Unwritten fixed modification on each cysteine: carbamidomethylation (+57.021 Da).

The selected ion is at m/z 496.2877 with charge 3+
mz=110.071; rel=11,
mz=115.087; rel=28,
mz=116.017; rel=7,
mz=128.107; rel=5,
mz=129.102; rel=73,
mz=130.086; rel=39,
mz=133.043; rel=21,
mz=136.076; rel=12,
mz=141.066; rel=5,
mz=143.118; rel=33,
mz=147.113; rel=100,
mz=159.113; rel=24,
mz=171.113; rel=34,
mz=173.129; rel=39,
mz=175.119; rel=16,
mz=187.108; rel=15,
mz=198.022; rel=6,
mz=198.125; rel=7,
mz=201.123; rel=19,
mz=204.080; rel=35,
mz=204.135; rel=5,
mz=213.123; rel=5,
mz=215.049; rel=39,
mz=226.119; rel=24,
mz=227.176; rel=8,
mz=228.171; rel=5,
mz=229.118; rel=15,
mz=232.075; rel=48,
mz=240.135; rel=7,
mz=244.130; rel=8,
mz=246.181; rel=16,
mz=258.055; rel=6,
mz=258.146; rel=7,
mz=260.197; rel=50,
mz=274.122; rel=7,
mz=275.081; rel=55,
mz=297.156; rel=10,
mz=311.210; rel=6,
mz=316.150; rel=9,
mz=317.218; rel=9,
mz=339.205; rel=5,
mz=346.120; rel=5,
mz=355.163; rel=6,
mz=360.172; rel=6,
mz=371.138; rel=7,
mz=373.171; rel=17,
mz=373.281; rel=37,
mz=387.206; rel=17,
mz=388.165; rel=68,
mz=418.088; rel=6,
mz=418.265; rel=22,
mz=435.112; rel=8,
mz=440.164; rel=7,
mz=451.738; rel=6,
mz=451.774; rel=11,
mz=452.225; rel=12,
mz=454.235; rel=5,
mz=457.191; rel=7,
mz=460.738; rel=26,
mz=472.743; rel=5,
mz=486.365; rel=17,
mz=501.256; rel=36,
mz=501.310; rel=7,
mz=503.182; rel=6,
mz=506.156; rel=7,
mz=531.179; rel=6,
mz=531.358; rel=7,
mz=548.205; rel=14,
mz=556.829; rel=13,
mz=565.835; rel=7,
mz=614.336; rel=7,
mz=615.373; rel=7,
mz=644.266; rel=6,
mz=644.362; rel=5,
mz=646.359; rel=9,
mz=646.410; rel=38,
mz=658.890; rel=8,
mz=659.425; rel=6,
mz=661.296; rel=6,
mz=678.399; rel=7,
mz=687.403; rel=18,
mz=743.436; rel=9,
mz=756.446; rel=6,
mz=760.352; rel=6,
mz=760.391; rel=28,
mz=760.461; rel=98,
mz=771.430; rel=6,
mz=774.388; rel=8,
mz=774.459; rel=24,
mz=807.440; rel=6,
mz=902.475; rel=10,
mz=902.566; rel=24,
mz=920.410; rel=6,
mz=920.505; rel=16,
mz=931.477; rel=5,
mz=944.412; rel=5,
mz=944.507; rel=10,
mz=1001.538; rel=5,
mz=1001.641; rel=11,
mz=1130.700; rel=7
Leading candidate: LGSVEVKDQITAVK (confidence 0.99)
Precursor error: +0.7 ppm; Explained intensity: 30%; Bonds covered: 10 of 13; Organism: Homo sapiens; Observed mass: 1485.841 Da; Stretches of unproven order: L1-G2, K7-Q9
Matched peaks:
y1-H2O 129.102
y1-NH3 130.086
a2 143.118
y1 147.113
y3 2+ 159.113
b2 171.113
y4-NH3 2+ 201.123
internal-GSV-H2O 226.119
y2-H2O 228.171
b3-H2O 240.135
internal-GSV 244.130
y2 246.181
b3 258.146
internal-SVE 316.150
y3 317.218
b4-H2O 339.205
internal-GSVE 373.171
y4 418.265
y8 2+ 451.774
y9 2+ 501.310
y5 531.358
y10-H2O 2+ 556.829
y10 2+ 565.835

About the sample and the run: The sample derives from Homo sapiens. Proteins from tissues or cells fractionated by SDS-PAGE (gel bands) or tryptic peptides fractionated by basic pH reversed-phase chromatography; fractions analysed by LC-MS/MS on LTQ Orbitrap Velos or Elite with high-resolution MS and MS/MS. Experimental condition: clinical group: histologically normal; time: adult; material: frontal cortex; extract: basic reversed-phase peptide fractionation; method: basic reversed-phase fractionation, LTQ Orbitrap Elite; fraction: 21. Peptides were produced with trypsin as the protease. The spectra were recorded with HCD fragmentation.